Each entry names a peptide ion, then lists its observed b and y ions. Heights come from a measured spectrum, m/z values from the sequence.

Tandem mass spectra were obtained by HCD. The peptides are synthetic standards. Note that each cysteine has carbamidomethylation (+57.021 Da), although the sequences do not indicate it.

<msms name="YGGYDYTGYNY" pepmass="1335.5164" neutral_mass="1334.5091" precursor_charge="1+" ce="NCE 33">
<productMz>182.08 221.09 278.11 296.12 441.18 459.19 556.20 617.26 719.27 780.32 820.31 877.34 1040.40 1154.44</productMz>
<relInt>5 40 81 38 23 5 100 15 19 7 18 30 7 5</relInt>
<label>"y1" "b2" "b3" "y2" "b4" "y3" "b5" "y5" "b6" "y6" "b7" "b8" "b9" "b10"</label>
</msms>

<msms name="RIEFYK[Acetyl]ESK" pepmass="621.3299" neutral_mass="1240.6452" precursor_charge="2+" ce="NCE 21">
<productMz>147.11 234.14 363.19 399.24 440.24 504.76 533.29 546.30 696.36 709.37 843.42 879.47 1008.51 1085.55 1095.55</productMz>
<relInt>14 100 10 11 10 3 3 3 3 9 10 21 89 4 23</relInt>
<label>"y1" "y2" "y3" "b3" "b6 2+" "b7 2+" "y4" "b4" "y5" "b5" "y6" "b6" "b7" "y8" "b8"</label>
</msms>

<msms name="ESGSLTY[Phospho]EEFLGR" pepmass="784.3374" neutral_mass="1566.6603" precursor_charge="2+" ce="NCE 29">
<productMz>175.12 217.08 232.14 274.10 345.22 361.14 474.22 492.29 547.73 575.27 604.27 621.34 647.79 676.30 719.82 750.38 993.41 1094.46 1207.54 1294.57 1351.59</productMz>
<relInt>7 3 28 1 17 6 1 19 20 1 20 15 1 1 1 28 61 100 26 8 9</relInt>
<label>"y1" "b2" "y2" "b3" "y3" "b4" "b5" "y4" "y8 2+" "b6" "y9 2+" "y5" "y10 2+" "y11 2+" "y12 2+" "y6" "y7" "y8" "y9" "y10" "y11"</label>
</msms>

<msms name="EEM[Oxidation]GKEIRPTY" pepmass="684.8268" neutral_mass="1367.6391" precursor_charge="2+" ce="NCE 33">
<productMz>182.08 259.09 283.13 296.13 380.18 406.13 453.76 463.15 482.27 495.24 536.28 555.78 594.29 620.31 649.37 720.29 778.41 833.37 906.50 963.53 989.47 1110.56</productMz>
<relInt>4 18 6 2 31 6 8 2 12 4 39 56 14 14 65 4 100 2 19 65 7 7</relInt>
<label>"y1" "b2" "y2" "b5 2+" "y3" "b3" "y7 2+" "b4" "y8 2+" "b8 2+" "y4" "y9 2+" "b10 2+" "y10 2+" "y5" "b6" "y6" "b7" "y7" "y8" "b8" "y9"</label>
</msms>

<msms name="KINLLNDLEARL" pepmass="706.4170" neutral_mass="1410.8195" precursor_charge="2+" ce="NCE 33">
<productMz>132.10 242.19 288.20 356.23 359.24 469.31 488.28 582.40 601.37 640.87 716.39 811.47 830.44 943.52 1053.59 1056.60 1170.65 1283.73</productMz>
<relInt>25 23 5 12 48 15 20 12 45 10 30 8 90 90 5 37 100 30</relInt>
<label>"y1" "b2" "y2" "b3" "y3" "b4" "y4" "b5" "y5" "b11 2+" "y6" "b7" "y7" "y8" "b9" "y9" "y10" "y11"</label>
</msms>

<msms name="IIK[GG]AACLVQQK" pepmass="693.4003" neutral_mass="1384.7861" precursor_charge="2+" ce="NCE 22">
<productMz>147.11 227.18 275.17 403.23 469.31 502.30 540.35 580.32 611.39 636.86 775.41 846.45 884.50 917.49 983.57 1111.63 1159.63</productMz>
<relInt>18 12 10 17 37 10 14 100 9 14 17 26 10 66 23 14 30</relInt>
<label>"y1" "b2" "y2" "y3" "b3" "y4" "b4" "y9 2+" "b5" "y10 2+" "y6" "y7" "b7" "y8" "b8" "b9" "y9"</label>
</msms>

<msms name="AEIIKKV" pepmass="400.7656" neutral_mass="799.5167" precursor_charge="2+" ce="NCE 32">
<productMz>118.09 201.09 246.18 300.73 314.17 365.25 374.28 427.26 487.36 600.44 729.49</productMz>
<relInt>11 100 85 24 26 11 76 3 50 52 10</relInt>
<label>"y1" "b2" "y2" "y5 2+" "b3" "y6 2+" "y3" "b4" "y4" "y5" "y6"</label>
</msms>

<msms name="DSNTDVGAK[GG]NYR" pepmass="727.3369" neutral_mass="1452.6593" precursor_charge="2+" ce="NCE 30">
<productMz>175.12 203.07 317.11 338.18 411.71 418.16 452.23 461.25 518.76 533.18 569.29 626.31 632.25 669.82 689.27 694.36 760.31 765.40 822.42 921.49 1036.52 1137.56 1251.61</productMz>
<relInt>6 5 6 6 2 11 13 4 2 16 5 5 5 2 1 15 1 15 100 33 32 13 2</relInt>
<label>"y1" "b2" "b3" "y2" "y6 2+" "b4" "y3" "y7 2+" "y8 2+" "b5" "y9 2+" "y10 2+" "b6" "y11 2+" "b7" "y4" "b8" "y5" "y6" "y7" "y8" "y9" "y10"</label>
</msms>

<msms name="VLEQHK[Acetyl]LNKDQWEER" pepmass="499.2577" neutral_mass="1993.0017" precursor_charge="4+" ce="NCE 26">
<productMz>175.12 213.16 304.16 310.15 342.20 374.17 416.56 433.20 459.25 521.28 566.83 594.62 607.32 619.28 624.34 632.32 688.37 694.35 747.34 762.88 781.41 826.91 862.37</productMz>
<relInt>13 23 52 8 3 2 12 100 5 4 7 13 2 68 47 40 31 3 9 6 7 2 4</relInt>
<label>"y1" "b2" "y2" "y4 2+" "b3" "y5 2+" "b10 3+" "y3" "b11 3+" "b12 3+" "b9 2+" "y13 3+" "b5" "y4" "b10 2+" "y14 3+" "b11 2+" "y10 2+" "y5" "y11 2+" "b12 2+" "y12 2+" "y6"</label>
</msms>

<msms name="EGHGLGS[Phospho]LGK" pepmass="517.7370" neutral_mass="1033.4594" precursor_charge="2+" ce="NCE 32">
<productMz>147.11 187.07 204.13 317.22 324.13 381.15 424.70 494.24 551.26 711.34</productMz>
<relInt>100 5 50 13 44 15 12 15 11 5</relInt>
<label>"y1" "b2" "y2" "y3" "b3" "b4" "y8 2+" "b5" "b6" "y7"</label>
</msms>

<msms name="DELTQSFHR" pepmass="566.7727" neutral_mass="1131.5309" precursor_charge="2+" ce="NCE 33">
<productMz>175.12 245.08 312.18 337.67 358.16 388.20 444.74 459.21 459.25 509.26 546.28 587.27 674.34 775.38 888.47 958.43</productMz>
<relInt>21 100 13 4 17 16 22 4 10 3 49 1 55 95 33 2</relInt>
<label>"y1" "b2" "y2" "y5 2+" "b3" "y6 2+" "y7 2+" "b4" "y3" "y8 2+" "y4" "b5" "y5" "y6" "y7" "b8"</label>
</msms>

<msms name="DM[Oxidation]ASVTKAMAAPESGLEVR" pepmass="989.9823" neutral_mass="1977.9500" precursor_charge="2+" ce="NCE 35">
<productMz>175.12 263.07 274.19 334.11 421.14 520.21 660.37 679.86 730.38 779.92 886.46 932.47 957.50 1028.54 1159.58 1230.61 1358.71 1459.76</productMz>
<relInt>65 35 32 35 18 9 21 9 9 9 100 15 71 68 59 76 18 26</relInt>
<label>"y1" "b2" "y2" "b3" "b4" "b5" "y6" "y13 2+" "y14 2+" "y15 2+" "y8" "y18 2+" "y9" "y10" "y11" "y12" "y13" "y14"</label>
</msms>

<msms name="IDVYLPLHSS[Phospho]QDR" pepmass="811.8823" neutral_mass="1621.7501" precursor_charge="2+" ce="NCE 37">
<productMz>175.12 229.12 290.15 328.19 405.15 418.20 491.25 510.22 672.23 809.29 1019.43</productMz>
<relInt>44 79 5 100 13 14 17 14 6 8 25</relInt>
<label>"y1" "b2" "y2" "b3" "y6 2+" "y3" "b4" "y8 2+" "y5" "y6" "y8"</label>
</msms>

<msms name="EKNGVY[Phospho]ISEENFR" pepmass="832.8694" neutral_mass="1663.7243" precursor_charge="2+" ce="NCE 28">
<productMz>175.12 258.14 322.19 372.19 565.27 647.28 694.32 704.30 768.35 781.35 894.43 1137.46 1236.53 1293.55 1407.59</productMz>
<relInt>21 9 8 20 17 6 9 6 20 58 44 100 18 59 39</relInt>
<label>"y1" "b2" "y2" "b3" "y4" "y10 2+" "y5" "y11 2+" "y12 2+" "y6" "y7" "y8" "y9" "y10" "y11"</label>
</msms>